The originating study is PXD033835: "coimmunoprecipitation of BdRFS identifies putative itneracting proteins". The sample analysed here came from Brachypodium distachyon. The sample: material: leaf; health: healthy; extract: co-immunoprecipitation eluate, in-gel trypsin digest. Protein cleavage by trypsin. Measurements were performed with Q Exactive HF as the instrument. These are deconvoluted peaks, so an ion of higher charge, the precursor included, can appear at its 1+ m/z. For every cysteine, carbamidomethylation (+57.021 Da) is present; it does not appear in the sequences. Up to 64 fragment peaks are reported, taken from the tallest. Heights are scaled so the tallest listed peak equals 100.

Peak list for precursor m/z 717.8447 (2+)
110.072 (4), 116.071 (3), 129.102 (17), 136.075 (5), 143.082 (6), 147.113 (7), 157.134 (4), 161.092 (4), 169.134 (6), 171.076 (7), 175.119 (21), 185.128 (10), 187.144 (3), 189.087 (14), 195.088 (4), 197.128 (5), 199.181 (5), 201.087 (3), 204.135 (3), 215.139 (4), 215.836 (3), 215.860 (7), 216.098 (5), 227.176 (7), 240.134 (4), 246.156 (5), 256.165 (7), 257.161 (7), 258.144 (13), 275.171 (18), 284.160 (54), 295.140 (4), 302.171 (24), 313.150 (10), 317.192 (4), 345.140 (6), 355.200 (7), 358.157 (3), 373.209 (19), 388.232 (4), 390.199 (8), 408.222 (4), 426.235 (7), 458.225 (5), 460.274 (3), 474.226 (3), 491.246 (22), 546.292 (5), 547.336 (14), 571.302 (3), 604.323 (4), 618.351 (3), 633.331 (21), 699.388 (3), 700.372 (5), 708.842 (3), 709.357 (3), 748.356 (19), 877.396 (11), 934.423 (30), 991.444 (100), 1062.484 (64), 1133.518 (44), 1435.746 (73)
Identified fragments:
y1 175.119
y2 246.156
y3 317.192
y4 388.232
y7 633.331
y8 748.356
y9 877.396
y10 934.423
y11 991.444
y12 1062.484
y13 1133.518
b2 189.087
b3 302.171
b4 373.209
b2-18 171.076
b3-18 284.160
b4-18 355.200
b5-18 426.235
a2 161.092
prec-18(2+) 708.842
AA internal 143.082
IA-28 internal 157.134
IA internal 185.128
TI-28 internal 187.144
TI-18 internal 197.128
TI internal 215.139
IAA internal 256.165
Suggested sequence: STIAAGGEDSSAAAAR
Chance of being right: 99%
Runners-up: -
Precursor mass error: +0.1 ppm; Intensity explained: 62%; Bonds covered: 12 of 15; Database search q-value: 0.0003; Neutral mass: 1433.675 Da; Stretches of unproven order: S1-T2, S10-A12